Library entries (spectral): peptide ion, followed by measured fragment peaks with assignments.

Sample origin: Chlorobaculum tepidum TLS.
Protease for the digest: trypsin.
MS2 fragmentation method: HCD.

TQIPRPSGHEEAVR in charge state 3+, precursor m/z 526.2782
181.097,0.047
183.149,0.046 internal-IP-CO
185.092,0.027 internal-PS
185.128,0.050
187.108,0.024
195.076,0.084
197.129,0.046
199.107,0.054
203.102,0.025
211.144,0.036 internal-IP
212.104,0.034 b2-H2O
213.087,0.024 b2-NH3
227.103,0.026
229.093,0.053
230.113,0.381 b2
237.135,0.028
240.098,0.024
252.135,0.046
254.161,0.035 internal-PR
270.145,0.024
288.203,0.034
305.161,0.039
345.224,0.039 y3
357.177,0.055
375.188,0.084
386.215,0.047
396.187,0.022
420.714,0.045
435.223,0.091
445.219,0.028
462.245,1.000
471.701,0.026
472.247,0.026
474.267,0.067 y4
476.234,0.043
485.280,0.025
491.238,0.034 y9^2
493.203,0.029
498.260,0.024
500.586,0.027
517.264,0.030
559.249,0.023
569.291,0.031 y10^2
576.278,0.057
603.310,0.074 y5
608.812,0.023 y11-H2O^2
609.306,0.074 y11-NH3^2
614.326,0.026
617.818,0.715 y11^2
659.315,0.022
660.298,0.061
665.849,0.040 y12-NH3^2
674.359,0.456 y12^2
677.317,0.025
729.877,0.062 y13-NH3^2
738.388,0.089 y13^2
743.372,0.037
794.350,0.028
795.350,0.032
830.437,0.022
837.460,0.035 b8
840.416,0.097
857.411,0.030
981.471,0.152 y9
How sure: secure, 99%

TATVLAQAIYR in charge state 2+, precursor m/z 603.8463
182.045,0.086
185.165,0.096
187.144,0.069
195.076,0.092
201.123,0.267
203.118,0.159
212.103,0.245
215.139,0.097
229.118,0.177
234.145,0.126
252.098,0.084
256.129,0.358 b3-H2O
260.197,0.251
263.069,0.083
267.116,0.195
269.112,0.118
274.140,0.169 b3
291.167,0.086
295.111,0.069
318.145,0.088
327.203,0.111
328.129,0.114
333.213,0.069
338.183,0.078 y2
342.203,0.069
344.145,0.416
355.198,0.183 b4-H2O
361.220,0.089
375.224,0.105
376.187,0.068
476.247,0.069 internal-QAIY
522.304,0.156 y4
546.800,0.113
549.288,0.115
565.274,0.101
566.276,0.134
571.269,0.089
575.316,0.111
585.323,0.079
650.363,0.226 y5
662.372,0.347
664.341,0.111
665.343,0.167
688.398,0.099
721.399,0.839 y6
775.457,0.186
779.371,0.091
780.370,0.179
817.444,0.125
834.483,1.000 y7
892.407,0.068
909.413,0.193
910.416,0.244
929.487,0.084
933.551,0.380 y8
938.519,0.115
945.499,0.152
995.541,0.192
1034.598,0.314 y9
1057.479,0.067
1058.487,0.078
1066.463,0.091
1067.470,0.124
1068.473,0.195
How sure: secure, 99%

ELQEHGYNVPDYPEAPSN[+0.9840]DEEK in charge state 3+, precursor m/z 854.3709
185.092,0.175 internal-PS
195.088,0.103 internal-HG
197.128,0.072 internal-VP
199.107,0.305 internal-PE-CO
213.087,0.772 internal-PD
215.139,0.086 a2
227.102,0.616 internal-PE
258.145,0.095 y2-H2O
276.155,0.078 y2
279.098,0.092 internal-DY
298.140,0.324 internal-PEA
330.145,0.079
348.156,0.078
350.135,0.203
353.180,0.073 b3-H2O
360.781,0.071
376.150,0.154 internal-PDY
387.187,0.142 y3-H2O
405.197,0.091 y3
415.147,0.146 internal-PSN[+0.9840]D
449.202,0.149
472.195,0.168 internal-HGYN
520.225,0.220 y4
544.191,0.085 internal-PSN[+0.9840]DE
571.261,0.080
609.297,0.097 a5
634.275,0.073
635.253,0.156 y5
637.293,0.076 b5
671.030,0.080
691.238,0.070
722.286,0.108 y6
743.365,0.195
801.326,0.109 y7-H2O
807.366,0.167
818.353,0.227
819.339,1.000 y7
826.456,0.729
829.381,0.095 a7
839.370,0.105 b7-H2O
857.378,0.179 b7
872.372,0.106
889.388,0.122
890.374,0.468 y8
926.399,0.092
949.444,0.085
953.409,0.278 b8-H2O
971.421,0.581 b8
1000.468,0.133
1002.215,0.075
1019.414,0.159 y9
1042.489,0.138 a9
1053.482,0.216
1064.468,0.125
1070.488,0.420 b9
1099.538,0.219
1115.485,0.147
1116.474,0.548 y10
1163.536,0.088
1198.609,0.103
1279.531,0.089 y11
1282.566,0.146 b11
1283.566,0.190 b11 iso1
1539.562,0.076
How sure: secure, 98%

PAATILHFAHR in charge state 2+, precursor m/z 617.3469
183.149,0.722
185.165,0.192
186.123,0.165
187.071,0.129
187.086,0.198
187.144,0.096
201.123,0.162
211.144,0.371
212.103,0.161
213.159,0.105
217.134,0.130
226.118,0.099 internal-AAT-H2O
240.134,0.649 b3
243.133,0.124
244.129,0.138 internal-AAT
258.122,0.106
260.196,0.097
262.118,0.097
268.165,0.288
283.141,0.146
294.182,0.109
308.160,0.199
319.142,0.150
323.171,0.530 b4-H2O
325.187,0.186
326.171,0.385
334.175,0.215 y5^2
341.182,0.497 b4
344.159,0.102
369.213,0.149
374.250,0.199
383.191,0.130
383.215,0.226 y3
387.205,0.113
391.128,0.128
397.208,0.297
436.254,0.246 b5-H2O
454.266,0.193 b5
467.771,0.102
471.224,0.097
490.226,0.112
493.277,0.099
511.249,0.114
511.287,0.252
530.283,0.397 y4
533.302,0.235 y9^2
568.818,0.198 y10^2
608.344,0.103 precursor-H2O^2
608.842,0.133 precursor-H2O^2 iso1
667.342,0.910 y5
722.370,0.103
778.409,0.138
779.394,0.129
780.426,1.000 y6
837.481,0.112
893.510,0.428 y7
909.510,0.121
994.556,0.446 y8
1003.029,0.105
1023.543,0.128
1024.550,0.138
1065.595,0.478 y9
1136.634,0.221 y10
1137.637,0.227 y10 iso1
How sure: secure, 99%